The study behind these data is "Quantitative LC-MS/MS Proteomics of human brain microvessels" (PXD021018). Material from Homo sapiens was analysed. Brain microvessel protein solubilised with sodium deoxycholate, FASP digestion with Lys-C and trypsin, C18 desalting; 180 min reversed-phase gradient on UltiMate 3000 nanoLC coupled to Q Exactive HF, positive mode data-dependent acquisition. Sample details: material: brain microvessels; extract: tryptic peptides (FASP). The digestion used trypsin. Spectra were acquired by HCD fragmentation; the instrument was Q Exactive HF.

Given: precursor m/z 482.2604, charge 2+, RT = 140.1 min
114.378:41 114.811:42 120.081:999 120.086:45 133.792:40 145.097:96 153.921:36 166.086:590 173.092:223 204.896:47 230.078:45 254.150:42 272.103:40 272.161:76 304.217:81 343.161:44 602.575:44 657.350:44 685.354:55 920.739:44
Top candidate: TAVADNLLF (prob. 0.98)
Mods: none; Formula: C44H70N10O14; Theoretical neutral mass: 962.5073 Da; Error: -1.1 ppm; Intensity explained: 81%; Cleavages seen: 4 of 8; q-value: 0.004; From protein: Laminin subunit alpha-2 (LAMA2, P24043); Taxon: Homo sapiens; Precursor neutral mass: 962.506 Da; Termini: one end was not made by the enzyme; Stretches of unproven order: T1-A2, A4-L7
Ion assignments:
120.081: Imm-F
145.097: a2
166.086: y1
173.092: b2
230.078: internal DN
254.150: b3-H2O
272.161: b3
343.161: internal DNL
685.354: b7